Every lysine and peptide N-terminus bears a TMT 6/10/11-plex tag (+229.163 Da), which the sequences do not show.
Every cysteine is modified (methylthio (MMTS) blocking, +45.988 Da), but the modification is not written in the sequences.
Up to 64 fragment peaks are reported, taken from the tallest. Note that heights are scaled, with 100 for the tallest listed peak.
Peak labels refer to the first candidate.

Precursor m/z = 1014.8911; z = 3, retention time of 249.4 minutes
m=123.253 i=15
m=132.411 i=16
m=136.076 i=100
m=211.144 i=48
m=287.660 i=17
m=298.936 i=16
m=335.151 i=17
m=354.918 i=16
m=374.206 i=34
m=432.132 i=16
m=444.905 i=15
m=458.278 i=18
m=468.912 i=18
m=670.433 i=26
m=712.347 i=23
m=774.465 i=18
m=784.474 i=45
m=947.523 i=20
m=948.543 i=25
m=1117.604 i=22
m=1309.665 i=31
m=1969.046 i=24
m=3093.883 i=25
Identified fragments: 712.35 is y6; 458.28 is b2 +LD; 670.43 is b4 +VL; 784.47 is b5 +N; 1117.60 is b8-H2O; 211.14 is internal IP; 374.21 is internal PLY; 136.08 is Imm-Y
Proposed peptide: LDVLNYTSIPLYLPEVTIGAHQSNR
Posterior probability: 60%
Measured neutral mass: 3041.651 Da

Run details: Source organism: Oryctolagus cuniculus. The study tests whether microflow LC-MS/MS can replace nanoflow LC-MS/MS for deep TMT-based proteomics, applied to rabbit left ventricular myocardium from severe daunorubicin-induced cardiomyopathy. Three daunorubicin-treated and three saline control rabbits were TMT-labelled, pooled, and analysed after 1D or 2D (high-pH fractionation) separation. Conditions of this sample: strain: New Zealand White; material: left ventricular myocardium; tmt channels: daunorubicin-treated and saline control, 3 animals each. Digestion of the proteins employed trypsin. Fragmentation by HCD; spectra measured on Q Exactive.